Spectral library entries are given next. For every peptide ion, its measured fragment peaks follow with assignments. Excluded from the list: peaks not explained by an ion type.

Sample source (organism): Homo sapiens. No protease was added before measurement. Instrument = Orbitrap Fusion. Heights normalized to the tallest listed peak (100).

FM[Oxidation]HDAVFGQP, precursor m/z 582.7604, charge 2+
* 110.070 -> 16.6 "imm(H)",
* 116.070 -> 100.0 "y1+",
* 120.081 -> 69.0 "imm(F)",
* 186.087 -> 17.8 "int. GQ",
* 227.103 -> 27.4 "y2-NH3+",
* 253.093 -> 13.0 "int. HD",
* 295.110 -> 12.3 "b2+",
* 324.131 -> 18.3 "int. HDA",
* 333.155 -> 11.5 "int. FGQ",
* 423.199 -> 14.2 "int. HDAV",
* 432.170 -> 12.2 "b3+",
* 483.198 -> 13.8 "b4-CH4SO+",
* 547.198 -> 26.2 "b4+",
* 554.235 -> 19.7 "b5-CH4SO+",
* 618.235 -> 69.2 "b5+",
* 653.304 -> 24.8 "b6-CH4SO+",
* 689.306 -> 19.5 "a6+",
* 717.303 -> 86.3 "b6+",
* 864.366 -> 20.3 "b7+"
Confidence in the match: 99%

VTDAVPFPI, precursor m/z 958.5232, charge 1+
* 143.117 -> 1.0 "int. AV-CO",
* 171.113 -> 1.6 "int. AV",
* 187.071 -> 1.6 "int. DA",
* 201.123 -> 2.3 "b2+",
* 217.082 -> 1.7 "int. TD",
* 217.133 -> 11.2 "int. PF-CO",
* 229.154 -> 100.0 "y2+",
* 245.128 -> 13.1 "int. PF",
* 286.140 -> 3.5 "int. DAV",
* 288.119 -> 12.8 "int. TDA",
* 316.150 -> 12.6 "b3+",
* 344.196 -> 2.1 "int. VPF",
* 359.192 -> 9.3 "a4+",
* 369.176 -> 2.1 "b4-H2O+",
* 376.222 -> 7.2 "y3+",
* 387.187 -> 23.2 "b4+",
* 458.261 -> 4.2 "a5+",
* 468.244 -> 1.4 "b5-H2O+",
* 473.274 -> 6.1 "y4+",
* 486.255 -> 3.3 "b5+",
* 583.309 -> 1.2 "b6+"
Confidence in the match: 99%

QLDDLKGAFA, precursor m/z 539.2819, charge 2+
* 120.081 -> 100.0 "imm(F)",
* 129.066 -> 6.2 "int. GA",
* 214.155 -> 33.2 "a2+",
* 224.139 -> 10.3 "b2-H2O+",
* 225.123 -> 9.8 "b2-NH3+",
* 231.061 -> 5.1 "int. DD",
* 237.123 -> 31.7 "y2+",
* 242.150 -> 5.4 "b2+",
* 242.186 -> 4.7 "int. LK",
* 257.162 -> 6.6 "int. KGA",
* 276.134 -> 5.4 "int. GAF",
* 339.167 -> 8.0 "b3-H2O+",
* 340.151 -> 8.8 "b3-NH3+",
* 344.146 -> 9.4 "int. LDD",
* 370.245 -> 5.1 "int. LKGA",
* 404.230 -> 20.8 "int. KGAF",
* 454.194 -> 36.8 "b4-H2O+",
* 455.178 -> 38.4 "b4-NH3+",
* 493.278 -> 29.3 "y5+",
* 567.279 -> 18.6 "b5-H2O+",
* 568.267 -> 12.4 "b5-NH3+",
* 606.363 -> 19.4 "y6+",
* 695.373 -> 16.3 "b6-H2O+",
* 721.390 -> 9.6 "y7+",
* 752.393 -> 10.7 "b7-H2O+",
* 753.380 -> 33.8 "b7-NH3+",
* 818.400 -> 5.5 "y8-H2O+",
* 823.431 -> 36.5 "b8-H2O+",
* 824.418 -> 48.3 "b8-NH3+",
* 836.416 -> 29.0 "y8+",
* 988.510 -> 10.2 "b9+"
Confidence in the match: 99%